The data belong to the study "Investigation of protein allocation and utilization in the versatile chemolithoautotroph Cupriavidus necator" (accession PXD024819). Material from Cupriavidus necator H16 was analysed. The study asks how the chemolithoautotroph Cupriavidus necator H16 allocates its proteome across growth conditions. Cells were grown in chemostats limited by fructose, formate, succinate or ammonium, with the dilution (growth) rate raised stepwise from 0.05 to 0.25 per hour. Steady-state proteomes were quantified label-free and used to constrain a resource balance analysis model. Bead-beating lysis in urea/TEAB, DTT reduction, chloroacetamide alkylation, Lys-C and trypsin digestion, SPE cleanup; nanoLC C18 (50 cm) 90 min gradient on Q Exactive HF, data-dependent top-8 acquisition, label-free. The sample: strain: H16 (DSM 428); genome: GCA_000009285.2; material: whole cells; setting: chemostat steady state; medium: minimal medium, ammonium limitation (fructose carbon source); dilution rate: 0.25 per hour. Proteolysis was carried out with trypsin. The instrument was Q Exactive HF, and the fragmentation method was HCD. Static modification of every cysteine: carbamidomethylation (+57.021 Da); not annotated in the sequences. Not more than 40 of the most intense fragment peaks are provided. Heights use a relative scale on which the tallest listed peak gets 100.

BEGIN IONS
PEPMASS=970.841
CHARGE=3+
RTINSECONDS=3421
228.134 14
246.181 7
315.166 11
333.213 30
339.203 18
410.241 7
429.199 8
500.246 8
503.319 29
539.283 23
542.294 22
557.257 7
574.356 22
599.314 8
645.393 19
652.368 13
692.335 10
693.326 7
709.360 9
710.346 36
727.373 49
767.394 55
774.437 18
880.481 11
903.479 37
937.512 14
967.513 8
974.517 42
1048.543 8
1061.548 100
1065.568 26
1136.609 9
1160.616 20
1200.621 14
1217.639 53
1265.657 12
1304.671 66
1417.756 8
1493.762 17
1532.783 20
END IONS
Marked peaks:
  228.134 b2
  246.181 y2
  315.166 b3
  333.213 y3
  339.203 int QPL
  410.241 int PLQA
  429.199 int AEID
  503.319 y5
  539.283 int PLQAE
  542.294 b5
  574.356 y6
  599.314 b6
  645.393 y7
  652.368 int PLQAEI
  709.360 b7-H2O
  710.346 b7-NH3
  727.373 b7
  774.437 y8
  903.479 y9
  937.512 b9
  974.517 y10
  1048.543 b10-NH3
  1061.548 y11
  1065.568 b10
  1136.609 b11
  1160.616 y12
  1200.621 y13-NH3
  1217.639 y13
  1265.657 b12
  1304.671 y14
  1417.756 y15
  1493.762 b14
  1532.783 y16
Sequence: VQSNLGQPLQAEIDISGVSAEEAAGLSVK, 99%
Chemical formula: C124H208N34O46
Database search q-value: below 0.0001
Measured neutral mass: 2909.501 Da
Residues the ladder does not order: V1-Q2, N4-L5, P8-L9, G25-L26, V28-K29